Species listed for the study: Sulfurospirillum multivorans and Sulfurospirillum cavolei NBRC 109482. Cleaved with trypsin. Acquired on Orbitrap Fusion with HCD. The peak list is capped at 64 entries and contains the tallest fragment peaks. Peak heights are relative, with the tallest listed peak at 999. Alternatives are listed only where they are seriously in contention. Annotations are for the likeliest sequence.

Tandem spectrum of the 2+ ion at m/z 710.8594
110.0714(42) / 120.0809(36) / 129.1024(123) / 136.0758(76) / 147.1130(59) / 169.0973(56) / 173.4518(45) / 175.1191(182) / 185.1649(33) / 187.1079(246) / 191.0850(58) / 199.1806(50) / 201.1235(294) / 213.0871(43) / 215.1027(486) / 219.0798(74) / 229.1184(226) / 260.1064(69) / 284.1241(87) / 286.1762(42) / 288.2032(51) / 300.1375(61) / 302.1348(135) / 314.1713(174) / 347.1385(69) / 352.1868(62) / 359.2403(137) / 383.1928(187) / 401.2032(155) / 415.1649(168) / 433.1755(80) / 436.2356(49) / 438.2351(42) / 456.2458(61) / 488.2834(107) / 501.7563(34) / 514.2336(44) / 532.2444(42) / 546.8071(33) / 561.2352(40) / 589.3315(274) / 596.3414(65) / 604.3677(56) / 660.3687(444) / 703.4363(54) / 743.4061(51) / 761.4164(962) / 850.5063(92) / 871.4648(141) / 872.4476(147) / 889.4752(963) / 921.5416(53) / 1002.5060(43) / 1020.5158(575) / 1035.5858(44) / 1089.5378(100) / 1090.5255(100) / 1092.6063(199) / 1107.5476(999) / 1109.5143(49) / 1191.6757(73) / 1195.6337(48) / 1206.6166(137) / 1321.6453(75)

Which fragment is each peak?
y1 +R 175.12, y2 +L 288.20, y3 +A 359.24, y4 +E 488.28, y5 +T 589.33, y6 +A 660.37, y7 +T 761.42, y8 +Q 889.48, y9 +M 1020.52, y10 +S 1107.55, y11 +V 1206.62, y12 +D 1321.65, b2 +VD 215.10, b3 +V 314.17, b4 +S 401.20, b5 +M 532.24, y7-H2O 743.41, y8-H2O 871.46, y8-NH3 872.45, y8-H2O++ 436.24, y9-H2O 1002.51, y9-H2O++ 501.76, y10-H2O 1089.54, y10-NH3 1090.53, b4-H2O 383.19, b5-H2O 514.23, a2 187.11, a3 286.18, int SM-CO 191.09, int SM 219.08, int MQ 260.11, int DVS-H2O 284.12, int DVS 302.13, int SMQ 347.14, int DVSM 433.18

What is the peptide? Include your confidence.
VDVSMQTATEALR
Chance of being right: 99%
Other contenders: -

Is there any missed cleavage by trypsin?
Missed sites: 0.

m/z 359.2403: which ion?
m/z 359.2403 represents y3, namely the last 3 residues (ALR), charge 1+.

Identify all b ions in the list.
b2, b3, b4 and b5.

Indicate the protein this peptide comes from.
Probable cytosol aminopeptidase (pepA, A0AA86AL99, Sulfurospirillum multivorans), residues 143 to 155.